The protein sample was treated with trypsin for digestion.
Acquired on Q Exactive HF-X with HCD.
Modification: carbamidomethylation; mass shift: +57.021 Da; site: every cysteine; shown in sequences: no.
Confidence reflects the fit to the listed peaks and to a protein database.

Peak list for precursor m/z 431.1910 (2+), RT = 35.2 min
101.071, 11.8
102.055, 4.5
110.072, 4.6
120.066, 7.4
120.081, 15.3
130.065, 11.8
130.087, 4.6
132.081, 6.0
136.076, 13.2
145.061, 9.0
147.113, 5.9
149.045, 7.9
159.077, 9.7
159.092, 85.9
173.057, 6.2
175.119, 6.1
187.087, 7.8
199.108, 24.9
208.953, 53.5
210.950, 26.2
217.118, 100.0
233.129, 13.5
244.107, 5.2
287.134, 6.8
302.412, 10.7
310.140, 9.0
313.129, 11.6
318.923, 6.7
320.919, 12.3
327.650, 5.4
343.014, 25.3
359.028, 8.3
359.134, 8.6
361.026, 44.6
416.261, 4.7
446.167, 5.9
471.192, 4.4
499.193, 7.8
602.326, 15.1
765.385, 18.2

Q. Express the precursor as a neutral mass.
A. Computed: 860.367 Da. Method: (m/z − 1.00728) × 2.

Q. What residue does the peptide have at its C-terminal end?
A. T (threonine).

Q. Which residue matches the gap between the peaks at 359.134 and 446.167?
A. The step is 87.033; serine (S) has residue mass 87.032 and matches it.

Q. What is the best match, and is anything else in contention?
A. DGWSAQPT, confident

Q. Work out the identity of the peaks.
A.
217.118,y2
159.092,imm(W)
199.108,y2-H2O
101.071,imm(Q)
159.077,int SA
145.061,a2
359.134,b3
499.193,b5-H2O
120.066,y1
287.134,int SAQ
173.057,b2
446.167,b4
244.107,int GW
102.055,y1-H2O

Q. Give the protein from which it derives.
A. Complement factor H (CFH, P08603), residues 497 to 504.